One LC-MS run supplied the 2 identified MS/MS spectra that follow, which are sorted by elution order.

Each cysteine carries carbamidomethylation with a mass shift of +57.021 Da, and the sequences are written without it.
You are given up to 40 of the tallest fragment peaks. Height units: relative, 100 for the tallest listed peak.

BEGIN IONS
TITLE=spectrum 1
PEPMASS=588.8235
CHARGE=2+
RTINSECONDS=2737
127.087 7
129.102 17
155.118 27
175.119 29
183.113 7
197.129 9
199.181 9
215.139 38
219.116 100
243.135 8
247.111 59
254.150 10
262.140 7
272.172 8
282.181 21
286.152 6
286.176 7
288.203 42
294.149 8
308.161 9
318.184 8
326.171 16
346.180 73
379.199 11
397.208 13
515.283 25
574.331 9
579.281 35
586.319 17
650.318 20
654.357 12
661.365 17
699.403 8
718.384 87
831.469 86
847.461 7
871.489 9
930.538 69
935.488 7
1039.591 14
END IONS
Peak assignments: 175.119: y1; 574.331: y5; 661.365: y6; 718.384: y7; 831.469: y8; 930.538: y9; 247.111: b2; 346.180: b3; 286.152: y2-NH3; 183.113: b2-CH4SO; 282.181: b3-CH4SO; 219.116: a2; 318.184: a3
Matches:
1. M[Oxidation]VVLGSSALQR, high, 99%
Modifications: oxidation on M1 | Calculated mass: 1175.6332 Da | Organism: Homo sapiens

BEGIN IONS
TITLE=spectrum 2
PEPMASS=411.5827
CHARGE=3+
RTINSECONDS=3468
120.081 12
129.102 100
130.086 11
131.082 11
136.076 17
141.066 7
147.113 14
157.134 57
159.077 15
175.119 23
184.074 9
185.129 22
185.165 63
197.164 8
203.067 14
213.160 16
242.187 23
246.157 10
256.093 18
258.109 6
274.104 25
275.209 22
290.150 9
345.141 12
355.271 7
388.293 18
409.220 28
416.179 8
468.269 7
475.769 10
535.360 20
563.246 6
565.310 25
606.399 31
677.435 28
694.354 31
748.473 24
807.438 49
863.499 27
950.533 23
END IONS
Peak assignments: 175.119: y1; 246.157: y2; 409.220: y3; 565.310: y4; 694.354: y5; 807.438: y6; 129.102: a1; 242.187: a2; 136.076: immonium Y
Matches:
1. [Carbamyl]-LLRLERYAR, fairly high, 90%
Modifications: carbamylation on the N-terminus | Calculated mass: 1231.7149 Da

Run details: organism=Homo sapiens. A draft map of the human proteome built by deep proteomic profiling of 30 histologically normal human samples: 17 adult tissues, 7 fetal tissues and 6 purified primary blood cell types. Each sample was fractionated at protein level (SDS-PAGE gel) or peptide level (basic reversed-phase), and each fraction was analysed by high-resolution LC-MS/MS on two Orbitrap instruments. Conditions of this sample: clinical group: histologically normal; time: fetal; material: liver; extract: basic reversed-phase peptide fractionation; method: basic reversed-phase fractionation, LTQ Orbitrap Elite; fraction: 15. Fragmentation method: HCD.